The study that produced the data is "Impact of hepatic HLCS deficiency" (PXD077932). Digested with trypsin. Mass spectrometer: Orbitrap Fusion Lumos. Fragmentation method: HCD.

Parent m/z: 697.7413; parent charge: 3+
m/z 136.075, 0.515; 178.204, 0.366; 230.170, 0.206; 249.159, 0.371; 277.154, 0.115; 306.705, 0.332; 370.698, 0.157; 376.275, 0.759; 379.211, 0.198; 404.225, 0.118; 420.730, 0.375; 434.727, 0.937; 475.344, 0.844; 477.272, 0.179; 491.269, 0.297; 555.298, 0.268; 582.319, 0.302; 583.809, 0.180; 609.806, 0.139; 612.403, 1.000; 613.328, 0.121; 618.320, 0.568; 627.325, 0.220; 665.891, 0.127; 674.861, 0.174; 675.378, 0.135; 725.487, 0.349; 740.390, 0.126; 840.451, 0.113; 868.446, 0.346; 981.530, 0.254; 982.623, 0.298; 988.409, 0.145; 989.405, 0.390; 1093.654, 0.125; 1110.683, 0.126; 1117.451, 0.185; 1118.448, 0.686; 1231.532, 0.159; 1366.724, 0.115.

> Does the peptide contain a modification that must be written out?
Yes, the peptide has a TMT 6/10/11-plex tag on the N-terminus and a TMT 6/10/11-plex tag on K15.

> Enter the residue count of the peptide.
Its length is 15 residues.

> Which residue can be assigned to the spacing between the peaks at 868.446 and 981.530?
Measured gap 113.084 versus residue mass 113.084: a match to leucine or isoleucine (L/I).

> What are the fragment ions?
376.275 (y(1)), 475.344 (y(2)), 612.403 (y(3)), 306.705 (y(3)²⁺), 725.487 (y(4)), 982.623 (y(7)), 1110.683 (y(8)), 582.319 (b(3)), 740.390 (b(5)), 370.698 (b(5)²⁺), 868.446 (b(6)), 434.727 (b(6)²⁺), 981.530 (b(7)), 491.269 (b(7)²⁺), 555.298 (b(8)²⁺), 583.809 (b(9)²⁺), 627.325 (b(10)²⁺), 1366.724 (b(11)), 1093.654 (y(8)-NH3), 618.320 (b(10)-H2O²⁺), 674.861 (b(11)-H2O²⁺), 840.451 (a(6)), 230.170 (intact tag)

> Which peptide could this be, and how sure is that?
(+229.16)-NTHTGQIQGSLIHVK(+229.16)
Certainty: 99%
Also possible: none

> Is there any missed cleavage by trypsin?
None present.

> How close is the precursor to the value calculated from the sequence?
Error +0.9 ppm vs. calculated m/z 697.7407.

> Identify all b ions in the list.
b3, b5, b6, b7, b8, b9, b10 and b11.

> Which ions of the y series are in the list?
y1, y2, y3, y4, y7 and y8.